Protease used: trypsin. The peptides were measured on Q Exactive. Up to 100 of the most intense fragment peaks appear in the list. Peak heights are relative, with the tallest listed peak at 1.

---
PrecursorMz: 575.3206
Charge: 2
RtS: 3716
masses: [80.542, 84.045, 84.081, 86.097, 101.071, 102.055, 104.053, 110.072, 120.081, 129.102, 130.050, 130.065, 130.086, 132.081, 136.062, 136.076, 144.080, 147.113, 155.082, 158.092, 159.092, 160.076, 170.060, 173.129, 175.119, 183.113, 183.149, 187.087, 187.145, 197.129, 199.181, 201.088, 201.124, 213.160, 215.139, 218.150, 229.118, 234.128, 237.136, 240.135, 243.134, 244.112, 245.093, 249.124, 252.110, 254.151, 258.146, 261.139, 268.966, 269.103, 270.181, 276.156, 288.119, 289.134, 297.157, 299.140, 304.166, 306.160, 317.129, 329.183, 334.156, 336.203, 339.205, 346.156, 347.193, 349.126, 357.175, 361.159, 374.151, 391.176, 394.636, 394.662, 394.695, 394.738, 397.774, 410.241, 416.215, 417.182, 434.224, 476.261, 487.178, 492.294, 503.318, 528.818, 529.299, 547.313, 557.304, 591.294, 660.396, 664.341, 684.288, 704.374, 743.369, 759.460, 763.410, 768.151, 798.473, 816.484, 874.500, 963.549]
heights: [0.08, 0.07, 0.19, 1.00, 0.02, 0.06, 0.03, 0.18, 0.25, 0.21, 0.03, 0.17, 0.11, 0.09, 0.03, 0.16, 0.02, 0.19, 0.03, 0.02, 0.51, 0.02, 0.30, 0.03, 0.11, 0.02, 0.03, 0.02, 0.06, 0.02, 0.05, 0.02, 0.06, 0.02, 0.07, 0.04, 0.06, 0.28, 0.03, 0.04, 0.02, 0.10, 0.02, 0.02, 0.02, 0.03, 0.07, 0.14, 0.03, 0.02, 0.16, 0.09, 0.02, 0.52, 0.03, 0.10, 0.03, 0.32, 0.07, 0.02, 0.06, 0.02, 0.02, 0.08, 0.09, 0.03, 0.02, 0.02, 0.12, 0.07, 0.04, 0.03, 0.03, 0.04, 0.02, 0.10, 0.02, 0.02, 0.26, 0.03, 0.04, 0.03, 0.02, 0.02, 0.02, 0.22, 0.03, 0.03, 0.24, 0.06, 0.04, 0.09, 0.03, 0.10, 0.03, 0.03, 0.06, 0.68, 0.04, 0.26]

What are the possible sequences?
* WFGVILSAEK, probability 0.99

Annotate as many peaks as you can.
147.113: y(1), 276.156: y(2), 347.193: y(3), 434.224: y(4), 547.313: y(5), 660.396: y(6), 759.460: y(7), 816.484: y(8), 963.549: y(9), 334.156: b(2), 391.176: b(3), 129.102: y(1)-H2O, 130.086: y(1)-NH3, 258.146: y(2)-H2O, 329.183: y(3)-H2O, 416.215: y(4)-H2O, 529.299: y(5)-H2O, 798.473: y(8)-H2O, 306.160: a(2), 173.129: int(LS-CO), 183.113: int(LS-H2O), 201.088: int(AE), 201.124: int(LS), 213.160: int(VI), 270.181: int(GVI), 288.119: int(SAE), 304.166: int(FGV), 84.045: E-H2O immonium, 84.081: K-NH3 immonium, 86.097: L/I immonium, 102.055: E immonium, 120.081: F immonium, 159.092: W immonium

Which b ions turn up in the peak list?
b2 and b3.

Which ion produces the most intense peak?
The peak at m/z 86.097 is assigned to L/I immonium, which represents the immonium ion of leucine or isoleucine.

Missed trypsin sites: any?
The peptide contains none.